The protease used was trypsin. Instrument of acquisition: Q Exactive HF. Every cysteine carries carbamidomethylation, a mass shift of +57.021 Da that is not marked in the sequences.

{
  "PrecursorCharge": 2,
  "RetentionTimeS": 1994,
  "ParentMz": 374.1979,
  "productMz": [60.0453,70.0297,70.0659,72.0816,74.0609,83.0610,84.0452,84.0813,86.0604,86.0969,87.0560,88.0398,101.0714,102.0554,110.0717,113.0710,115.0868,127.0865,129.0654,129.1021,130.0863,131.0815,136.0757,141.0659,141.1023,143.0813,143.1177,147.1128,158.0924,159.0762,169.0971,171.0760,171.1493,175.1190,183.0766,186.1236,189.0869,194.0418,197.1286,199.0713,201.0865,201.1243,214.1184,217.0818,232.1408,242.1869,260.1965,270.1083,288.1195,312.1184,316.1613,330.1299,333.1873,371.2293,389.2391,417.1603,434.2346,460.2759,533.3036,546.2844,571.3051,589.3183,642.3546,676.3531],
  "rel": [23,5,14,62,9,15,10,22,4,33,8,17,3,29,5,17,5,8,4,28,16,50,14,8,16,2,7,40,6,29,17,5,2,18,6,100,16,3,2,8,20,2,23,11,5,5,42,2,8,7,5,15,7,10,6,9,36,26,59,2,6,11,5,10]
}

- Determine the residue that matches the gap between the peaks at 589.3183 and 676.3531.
  Observed difference: 87.0348. Matching residue: serine (S). Residue mass: 87.0320.

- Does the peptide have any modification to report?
  No modification to report.

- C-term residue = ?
  K = lysine.

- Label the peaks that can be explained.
  147.1128: y1 +K
260.1965: y2 +L
389.2391: y3 +E
460.2759: y4 +A
589.3183: y5 +E
676.3531: y6 +S
159.0762: b2 +AS
288.1195: b3 +E
129.1021: y1-H2O
130.0863: y1-NH3
242.1869: y2-H2O
371.2293: y3-H2O
571.3051: y5-H2O
141.0659: b2-H2O
270.1083: b3-H2O
131.0815: a2
312.1184: EAE-H2O internal
330.1299: EAE internal
417.1603: SEAE internal
60.0453: Imm-S
84.0452: Imm-E-H2O
84.0813: Imm-K-NH3
86.0969: Imm-L/I
102.0554: Imm-E

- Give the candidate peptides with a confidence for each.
    ASEAELK | 95%
  ASEAEIK | 5%
Mass alone cannot separate the I and L versions.

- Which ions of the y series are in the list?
  y1, y2, y3, y4, y5 and y6.

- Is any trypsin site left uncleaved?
  There are none.

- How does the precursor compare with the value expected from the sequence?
  theoretical_mz=374.1978; error=+0.3 ppm.

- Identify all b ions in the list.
  b2 and b3.